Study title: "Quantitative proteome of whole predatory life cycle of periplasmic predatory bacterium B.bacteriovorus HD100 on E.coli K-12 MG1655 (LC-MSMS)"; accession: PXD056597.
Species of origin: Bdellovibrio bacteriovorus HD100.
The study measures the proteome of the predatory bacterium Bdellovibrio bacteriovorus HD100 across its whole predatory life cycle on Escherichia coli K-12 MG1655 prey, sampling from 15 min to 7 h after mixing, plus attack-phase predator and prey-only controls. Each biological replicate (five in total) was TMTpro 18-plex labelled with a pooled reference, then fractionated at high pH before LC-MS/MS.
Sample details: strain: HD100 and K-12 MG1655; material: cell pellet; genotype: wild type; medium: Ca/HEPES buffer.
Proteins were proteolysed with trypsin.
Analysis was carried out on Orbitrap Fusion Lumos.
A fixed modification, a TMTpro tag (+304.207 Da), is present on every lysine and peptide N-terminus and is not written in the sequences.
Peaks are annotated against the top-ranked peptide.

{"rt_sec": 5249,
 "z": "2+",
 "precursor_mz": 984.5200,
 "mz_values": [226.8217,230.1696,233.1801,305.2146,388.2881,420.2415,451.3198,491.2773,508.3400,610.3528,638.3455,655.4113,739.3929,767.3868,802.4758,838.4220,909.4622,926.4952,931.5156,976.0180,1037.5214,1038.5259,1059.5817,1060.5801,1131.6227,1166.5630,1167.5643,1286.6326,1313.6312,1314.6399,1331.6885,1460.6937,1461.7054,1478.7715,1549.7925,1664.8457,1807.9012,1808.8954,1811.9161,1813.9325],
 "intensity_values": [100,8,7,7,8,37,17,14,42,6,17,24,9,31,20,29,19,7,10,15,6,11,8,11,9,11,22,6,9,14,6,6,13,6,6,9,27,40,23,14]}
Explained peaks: {"y1 +K": 451.3198, "y2 +G": 508.3400, "y3 +F": 655.4113, "y4 +F": 802.4758, "y5 +E": 931.5156, "y6 +Q": 1059.5817, "b1 +D": 420.2415, "b2 +A": 491.2773, "b3 +F": 638.3455, "b4 +E": 767.3868, "b5 +A": 838.4220, "b6 +A": 909.4622, "b7 +Q": 1037.5214, "b8 +E": 1166.5630, "b9 +F": 1313.6312, "b10 +F": 1460.6937, "a3": 610.3528, "a4": 739.3929, "cleaved tag": 305.2146, "y6 isotope": 1060.5801, "b9 isotope": 1314.6399}
First choice: DAFEAAQEFFGK
How sure: near certain, 99%
Elemental formula: C79[13C]14H136N16[15N]4O26
Calculated monoisotopic mass: 1967.0286 Da
Error: -1.6 ppm
Cleavages seen: 11 of 11
Protein: Uncharacterized protein (Bd0635, Q6MQ49)
Location: 140-151
Residues the ladder does not order: none